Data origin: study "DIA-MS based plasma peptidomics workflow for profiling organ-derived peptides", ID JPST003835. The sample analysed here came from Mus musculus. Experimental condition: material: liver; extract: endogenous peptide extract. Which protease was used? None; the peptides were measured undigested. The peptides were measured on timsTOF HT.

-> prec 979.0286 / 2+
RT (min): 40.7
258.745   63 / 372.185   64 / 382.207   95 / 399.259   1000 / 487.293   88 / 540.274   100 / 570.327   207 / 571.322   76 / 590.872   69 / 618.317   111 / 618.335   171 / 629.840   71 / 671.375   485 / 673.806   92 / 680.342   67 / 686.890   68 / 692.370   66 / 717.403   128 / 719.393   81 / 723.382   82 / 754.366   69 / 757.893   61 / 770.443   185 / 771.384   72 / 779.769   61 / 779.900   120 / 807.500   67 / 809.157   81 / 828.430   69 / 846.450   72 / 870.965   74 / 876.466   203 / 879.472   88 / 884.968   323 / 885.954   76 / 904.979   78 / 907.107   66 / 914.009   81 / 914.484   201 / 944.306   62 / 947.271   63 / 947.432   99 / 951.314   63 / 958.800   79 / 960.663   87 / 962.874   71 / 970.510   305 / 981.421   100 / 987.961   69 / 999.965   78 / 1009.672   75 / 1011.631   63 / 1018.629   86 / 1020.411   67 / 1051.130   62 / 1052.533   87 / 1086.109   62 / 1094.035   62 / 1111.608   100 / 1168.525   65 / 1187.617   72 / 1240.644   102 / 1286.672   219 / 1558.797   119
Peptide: SISKAMVENGGLVTGNPLGI (confident, 99%)
Precursor mass error: +3.9 ppm | Matched intensity: 55% | Bond coverage: 10 of 19 | Taxon: Mus musculus
Marked peaks:
399.26: y4
487.29: b5
570.33: y6
618.34: b6
671.38: y7
717.40: b7
770.44: y8
771.38: b16-NH3^2+
779.90: b16^2+
828.43: b17^2+
846.45: b8
876.47: b18-NH3^2+
884.97: b18^2+
904.98: b19-NH3^2+
970.51: precursor-NH3^2+
1111.61: y12
1187.62: b12
1240.64: y13
1286.67: b13
1558.80: b16